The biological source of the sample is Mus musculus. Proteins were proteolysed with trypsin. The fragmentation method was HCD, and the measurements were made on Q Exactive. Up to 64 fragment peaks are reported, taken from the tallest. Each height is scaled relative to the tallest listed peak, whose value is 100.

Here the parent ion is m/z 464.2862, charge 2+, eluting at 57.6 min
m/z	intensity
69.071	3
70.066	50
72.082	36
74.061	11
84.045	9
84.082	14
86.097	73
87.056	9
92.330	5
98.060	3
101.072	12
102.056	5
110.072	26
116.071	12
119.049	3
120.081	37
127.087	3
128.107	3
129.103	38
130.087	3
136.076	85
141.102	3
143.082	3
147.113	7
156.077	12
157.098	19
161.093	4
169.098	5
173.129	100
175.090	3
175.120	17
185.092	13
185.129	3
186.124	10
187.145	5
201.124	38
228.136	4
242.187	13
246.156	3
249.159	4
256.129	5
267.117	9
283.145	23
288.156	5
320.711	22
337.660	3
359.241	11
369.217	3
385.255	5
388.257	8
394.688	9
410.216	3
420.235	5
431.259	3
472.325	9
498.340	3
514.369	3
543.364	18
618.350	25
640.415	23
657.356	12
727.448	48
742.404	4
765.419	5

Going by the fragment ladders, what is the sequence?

Taking the precursor at m/z 464.2862 with its charge of 2+, we get a neutral mass of 926.558 Da.

The y-ion series, read from the C-terminus, with a start of 19.018 (water plus a proton):
y1 175.120: +156.102 = R
y2 246.156: +71.036 = A
y3 359.241: +113.085 = L/I
y4 472.325: +113.084 = L/I
y5 543.364: +71.039 = A
y6 640.415: +97.051 = P
y7 727.448: +87.033 = S
Step from the last y ion to MH+: 200.12 = a gap that may be L/I + S, or T + V (this step gives no order)

b series | from N-terminus | start H+ (1.007):
b2 201.124: +200.117 = a gap that may be L/I + S, or T + V (this step gives no order)
b3 288.156: +87.032 = S

Combined: [200.117]SPALLAR. These steps give only the mass of each gap. Leu and Ile weigh the same, so both are written L.

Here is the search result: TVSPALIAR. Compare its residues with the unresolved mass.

TV accounts for the 200.117 gap (calc. 200.116).
Peptide mass: 926.555 Da (calculated).

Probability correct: 0.99
Marked peaks:
70.066 → imm. P
72.082 → imm. V
74.061 → a1
86.097 → imm. L/I
141.102 → int(PA-CO)
157.098 → int(SP-CO)
169.098 → int(PA)
173.129 → a2
175.120 → y1
185.092 → int(SP)
185.129 → int(AL)
201.124 → b2
246.156 → y2
256.129 → int(SPA)
288.156 → b3
320.711 → y6++
359.241 → y3
472.325 → y4
543.364 → y5
640.415 → y6
727.448 → y7